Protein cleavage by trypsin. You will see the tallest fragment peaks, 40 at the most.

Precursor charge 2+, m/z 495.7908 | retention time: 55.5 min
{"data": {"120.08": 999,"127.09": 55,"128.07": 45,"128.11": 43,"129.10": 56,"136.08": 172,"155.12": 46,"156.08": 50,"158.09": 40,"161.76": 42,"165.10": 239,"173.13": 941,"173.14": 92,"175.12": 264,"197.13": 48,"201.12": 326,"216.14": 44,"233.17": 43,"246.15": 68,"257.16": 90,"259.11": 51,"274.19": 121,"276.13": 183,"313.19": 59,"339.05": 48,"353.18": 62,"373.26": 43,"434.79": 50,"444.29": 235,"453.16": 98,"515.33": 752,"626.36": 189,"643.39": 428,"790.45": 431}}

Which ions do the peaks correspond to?
120.08 → F immonium
158.09 → y1-NH3
173.13 → a2
175.12 → y1
201.12 → b2
257.16 → y2-NH3
274.19 → y2
276.13 → internal FQ
373.26 → y3
444.29 → y4
515.33 → y5
626.36 → y6-NH3
643.39 → y6
790.45 → y7

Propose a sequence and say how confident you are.
* SLFQAAVVR: 99%

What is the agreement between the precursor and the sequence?
That is an error of +1.2 ppm, since the calculated m/z is 495.7902.

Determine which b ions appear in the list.
b2.

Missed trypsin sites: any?
No missed sites.